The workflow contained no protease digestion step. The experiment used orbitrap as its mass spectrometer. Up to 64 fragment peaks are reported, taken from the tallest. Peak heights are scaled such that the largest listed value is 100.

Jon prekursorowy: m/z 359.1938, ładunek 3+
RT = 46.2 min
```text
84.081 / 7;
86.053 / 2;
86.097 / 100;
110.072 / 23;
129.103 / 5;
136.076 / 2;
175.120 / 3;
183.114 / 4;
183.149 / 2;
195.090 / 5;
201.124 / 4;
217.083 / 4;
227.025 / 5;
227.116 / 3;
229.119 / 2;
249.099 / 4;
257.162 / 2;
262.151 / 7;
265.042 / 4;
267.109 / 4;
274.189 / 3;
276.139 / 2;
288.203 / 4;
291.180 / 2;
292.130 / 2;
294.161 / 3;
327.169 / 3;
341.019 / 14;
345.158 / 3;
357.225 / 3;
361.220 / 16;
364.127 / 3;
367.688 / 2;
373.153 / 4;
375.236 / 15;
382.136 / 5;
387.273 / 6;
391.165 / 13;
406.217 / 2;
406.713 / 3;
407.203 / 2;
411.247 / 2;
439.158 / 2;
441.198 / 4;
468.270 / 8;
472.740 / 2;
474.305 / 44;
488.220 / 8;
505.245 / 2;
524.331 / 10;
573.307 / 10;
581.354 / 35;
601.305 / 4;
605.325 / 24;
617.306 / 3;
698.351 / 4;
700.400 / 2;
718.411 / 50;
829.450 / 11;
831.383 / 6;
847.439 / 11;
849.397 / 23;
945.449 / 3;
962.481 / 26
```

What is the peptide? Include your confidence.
{"LDEHGHVRI": "secure, 99%"}

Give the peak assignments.
y2 +RI at 288.203; y3 +V at 387.273; y4 +H at 524.331; y5 +G at 581.354; y5^2 at 291.180; y6 +H at 718.411; y8 +DE at 962.481; b2 +LD at 229.119; b6^2 at 345.158; b8^2 +VR at 472.740; y7-18 at 829.450; y8-17 at 945.449; a2 at 201.124; int HG at 195.090; int EH-18 at 249.099; int EH at 267.109; int DEH-18 at 364.127; int DEH at 382.136; int DEHG at 439.158; imm L/I at 86.097; imm H at 110.072

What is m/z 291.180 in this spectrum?
The peak at m/z 291.180 is y5^2: the last 5 residues (GHVRI), charge 2+.

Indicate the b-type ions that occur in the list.
b2, b6 and b8.